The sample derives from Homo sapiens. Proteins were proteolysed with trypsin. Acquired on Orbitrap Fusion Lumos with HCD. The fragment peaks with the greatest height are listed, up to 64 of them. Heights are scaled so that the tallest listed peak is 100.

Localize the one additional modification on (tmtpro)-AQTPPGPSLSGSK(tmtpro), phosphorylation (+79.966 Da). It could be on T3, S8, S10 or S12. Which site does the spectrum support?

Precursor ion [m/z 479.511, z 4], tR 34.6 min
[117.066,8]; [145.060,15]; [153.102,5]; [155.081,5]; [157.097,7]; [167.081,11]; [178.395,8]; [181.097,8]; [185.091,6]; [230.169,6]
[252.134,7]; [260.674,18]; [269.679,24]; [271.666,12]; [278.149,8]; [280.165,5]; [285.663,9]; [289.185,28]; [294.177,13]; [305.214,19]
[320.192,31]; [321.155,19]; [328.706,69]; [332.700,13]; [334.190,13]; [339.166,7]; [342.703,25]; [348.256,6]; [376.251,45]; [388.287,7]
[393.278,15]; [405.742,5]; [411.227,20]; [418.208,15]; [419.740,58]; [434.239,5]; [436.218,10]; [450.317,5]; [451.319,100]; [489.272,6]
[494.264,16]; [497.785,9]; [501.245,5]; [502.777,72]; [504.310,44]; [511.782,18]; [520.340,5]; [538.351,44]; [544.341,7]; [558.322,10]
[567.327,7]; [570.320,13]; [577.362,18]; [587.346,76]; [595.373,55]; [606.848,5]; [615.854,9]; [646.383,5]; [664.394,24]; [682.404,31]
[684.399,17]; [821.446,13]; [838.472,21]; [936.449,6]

T3 is the site: (tmtpro)-AQT(ph)PPGPSLSGSK(tmtpro). Evidence: y9^2+ at 567.327, y10^2+ at 615.854 and b6 at 936.449. Fits T3. Does not fit S8. The assignment to T3 agrees with y9^2+ at 567.327, y10^2+ at 615.854 and y4 at 682.404, while the assignment to S10 does not. A fit to y2 at 538.351, y3 at 595.373 and y4 at 682.404 is obtained with T3 and not with S12.

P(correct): 0.99
Interpreted peaks:
  451.32 y1 +K(tmtpro)
  538.35 y2 +S
  269.68 y2^2+
  595.37 y3 +G
  682.40 y4 +S
  567.33 y9^2+
  615.85 y10^2+ +P
  376.25 b1 +(tmtpro)-A
  504.31 b2 +Q
  936.45 b6
  520.34 y2-18
  260.67 y2-18^2+
  577.36 y3-18
  289.19 y3-18^2+
  664.39 y4-18
  332.70 y4-18^2+
  558.32 y9-18^2+
  606.85 y10-18^2+
  587.35 b3-98
  684.40 b4-98
  838.47 b6-98
  348.26 a1
  117.07 internal SG-28
  145.06 internal SG
  155.08 internal PG
  157.10 internal PS-28
  167.08 internal PS-18
  185.09 internal PS
  252.13 internal PPG
  339.17 internal PGPS
  436.22 internal PPGPS
  305.21 whole tag